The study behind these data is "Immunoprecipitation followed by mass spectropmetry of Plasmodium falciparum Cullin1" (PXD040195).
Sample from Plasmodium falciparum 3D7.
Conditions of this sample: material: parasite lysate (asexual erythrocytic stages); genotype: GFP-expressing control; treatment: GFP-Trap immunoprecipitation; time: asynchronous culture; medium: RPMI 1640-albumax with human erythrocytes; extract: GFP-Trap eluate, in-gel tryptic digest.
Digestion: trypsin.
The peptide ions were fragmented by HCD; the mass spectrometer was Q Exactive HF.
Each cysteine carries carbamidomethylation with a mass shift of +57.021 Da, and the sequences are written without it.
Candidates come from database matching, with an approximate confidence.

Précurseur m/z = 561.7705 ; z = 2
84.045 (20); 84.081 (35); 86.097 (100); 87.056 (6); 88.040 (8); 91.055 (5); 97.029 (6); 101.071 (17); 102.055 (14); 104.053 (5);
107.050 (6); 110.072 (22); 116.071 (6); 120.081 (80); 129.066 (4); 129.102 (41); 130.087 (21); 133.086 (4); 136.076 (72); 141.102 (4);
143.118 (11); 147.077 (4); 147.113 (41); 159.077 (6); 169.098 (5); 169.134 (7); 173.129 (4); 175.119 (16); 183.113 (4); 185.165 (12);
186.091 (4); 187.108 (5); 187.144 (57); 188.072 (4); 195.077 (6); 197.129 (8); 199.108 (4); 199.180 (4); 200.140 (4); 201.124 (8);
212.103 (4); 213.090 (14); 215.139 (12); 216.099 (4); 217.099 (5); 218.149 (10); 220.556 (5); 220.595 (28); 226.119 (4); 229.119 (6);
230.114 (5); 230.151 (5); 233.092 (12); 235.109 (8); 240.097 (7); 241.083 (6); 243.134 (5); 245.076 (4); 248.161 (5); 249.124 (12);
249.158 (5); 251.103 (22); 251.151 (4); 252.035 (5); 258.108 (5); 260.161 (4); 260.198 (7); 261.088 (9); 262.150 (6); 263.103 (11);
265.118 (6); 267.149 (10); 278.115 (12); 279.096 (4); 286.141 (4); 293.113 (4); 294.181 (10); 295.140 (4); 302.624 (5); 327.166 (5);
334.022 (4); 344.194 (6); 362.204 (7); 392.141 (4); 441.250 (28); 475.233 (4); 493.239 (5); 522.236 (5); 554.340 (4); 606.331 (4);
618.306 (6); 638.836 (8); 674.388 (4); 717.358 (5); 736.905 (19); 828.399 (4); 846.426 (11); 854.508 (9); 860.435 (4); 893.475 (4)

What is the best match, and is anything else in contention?
FDEIENDIK (prob. 95%)

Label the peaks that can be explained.
86.10,imm. L/I
120.08,imm. F
129.10,y1-H2O+
147.11,y1+
84.08,imm. K-NH3
130.09,y1-NH3+
84.05,imm. E-H2O
102.06,imm. E
263.10,b2+
88.04,imm. D
235.11,a2+
260.20,y2+
618.31,y5+
87.06,imm. N
860.44,y7+
392.14,b3+

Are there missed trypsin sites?
None were missed.

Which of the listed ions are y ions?
y1, y2, y5 and y7.

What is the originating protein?
Alpha/beta hydrolase, putative (PF3D7_1143000, C6S3G2), residues 170 to 178.